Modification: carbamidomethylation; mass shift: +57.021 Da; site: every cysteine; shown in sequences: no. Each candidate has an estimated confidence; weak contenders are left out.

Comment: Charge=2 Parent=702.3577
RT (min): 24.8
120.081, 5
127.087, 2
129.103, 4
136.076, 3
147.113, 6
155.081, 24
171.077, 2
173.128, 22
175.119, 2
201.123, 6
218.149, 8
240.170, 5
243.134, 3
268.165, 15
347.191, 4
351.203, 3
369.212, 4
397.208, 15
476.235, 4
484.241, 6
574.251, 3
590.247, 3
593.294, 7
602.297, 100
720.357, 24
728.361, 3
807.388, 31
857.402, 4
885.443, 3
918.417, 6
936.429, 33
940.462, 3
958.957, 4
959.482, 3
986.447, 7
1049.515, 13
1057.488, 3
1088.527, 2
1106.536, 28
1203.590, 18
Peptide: SIPGIESPFEQ(deam)AK [0.99]
Elemental formula: C63H98N14O22
Matched intensity: 88%
Taxon: Homo sapiens
Measured neutral mass: 1402.701 Da
Annotation: 147.113: y_1, 218.149: y_2, 347.191: y_3, 476.235: y_4, 720.357: y_6, 807.388: y_7, 936.429: y_8, 1049.515: y_9, 1106.536: y_10, 1203.590: y_11, 602.297: y_11++, 201.123: b_2, 129.103: y_1-H2O, 918.417: y_8-H2O, 1088.527: y_10-H2O, 593.294: y_11-H2O++, 173.128: a_2, 127.087: internal-PG-CO, 155.081: internal-PG, 243.134: internal-IE, 268.165: internal-IPG, 397.208: internal-PGIE, 484.241: internal-PGIES, 574.251: internal-PFEQ(deam)A, 120.081: immonium F

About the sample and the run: Taxonomy: Homo sapiens. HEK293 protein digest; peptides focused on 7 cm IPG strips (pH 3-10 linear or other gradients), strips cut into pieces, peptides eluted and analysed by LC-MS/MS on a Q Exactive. The sample: run type: fraction series; strain: HEK293; material: cells; fraction: 09. Fragment ions were generated by HCD.